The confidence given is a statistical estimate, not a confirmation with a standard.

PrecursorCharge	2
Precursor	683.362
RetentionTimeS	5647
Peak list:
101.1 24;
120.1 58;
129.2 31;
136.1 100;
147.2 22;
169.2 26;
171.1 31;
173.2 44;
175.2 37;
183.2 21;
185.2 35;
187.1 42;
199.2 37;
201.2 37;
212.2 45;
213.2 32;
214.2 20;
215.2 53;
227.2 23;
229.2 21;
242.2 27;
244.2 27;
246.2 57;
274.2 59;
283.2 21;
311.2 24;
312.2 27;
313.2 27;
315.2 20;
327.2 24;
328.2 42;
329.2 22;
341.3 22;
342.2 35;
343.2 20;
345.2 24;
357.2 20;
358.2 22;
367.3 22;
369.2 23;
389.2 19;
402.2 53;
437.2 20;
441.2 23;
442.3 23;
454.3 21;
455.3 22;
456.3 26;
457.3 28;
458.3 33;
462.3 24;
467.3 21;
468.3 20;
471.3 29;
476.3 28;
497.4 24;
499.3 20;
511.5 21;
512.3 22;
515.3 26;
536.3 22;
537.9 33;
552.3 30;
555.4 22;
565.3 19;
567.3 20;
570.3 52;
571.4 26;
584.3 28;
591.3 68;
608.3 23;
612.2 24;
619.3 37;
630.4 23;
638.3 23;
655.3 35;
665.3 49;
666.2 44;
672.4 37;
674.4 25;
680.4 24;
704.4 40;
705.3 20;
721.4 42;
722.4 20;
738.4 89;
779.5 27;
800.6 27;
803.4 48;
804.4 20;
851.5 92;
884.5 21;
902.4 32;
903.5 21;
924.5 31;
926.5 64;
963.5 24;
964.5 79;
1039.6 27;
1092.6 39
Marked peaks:
- y(1) +R, 175.2
- y(4) +SLS, 462.3
- y(5) +E, 591.3
- y(6) +F, 738.4
- y(7) +L, 851.5
- y(8) +I, 964.5
- y(9) +Q, 1092.6
- b(2) +SW, 274.2
- b(3) +Q, 402.2
- b(4) +I, 515.3
- y(2)-H2O, 244.2
- y(3)-H2O, 357.2
- y(3)-NH3, 358.2
- b(4)-H2O, 497.4
- a(2), 246.2
- precursor-H2O^2, 674.4
- immonium F, 120.1
Candidate: SWQILFESLSR (near certain, 99%)
Mods: none
Calculated monoisotopic mass: 1364.7089 Da
Share of listed intensity explained: 25%
Bonds covered: 7 of 10
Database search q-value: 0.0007
Neutral mass: 1364.709 Da

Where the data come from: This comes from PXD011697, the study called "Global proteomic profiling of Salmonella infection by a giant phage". The sample was taken from Salmonella phage SPN3US. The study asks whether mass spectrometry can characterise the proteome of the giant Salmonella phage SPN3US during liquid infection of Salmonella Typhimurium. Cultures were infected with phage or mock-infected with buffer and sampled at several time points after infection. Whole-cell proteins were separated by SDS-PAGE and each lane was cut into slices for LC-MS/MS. The sample: material: cells; medium: M9CA medium with glucose. The peptides result from digestion with trypsin. Data were collected on Orbitrap Fusion Lumos. Fragment tolerance: 0.5 m/z.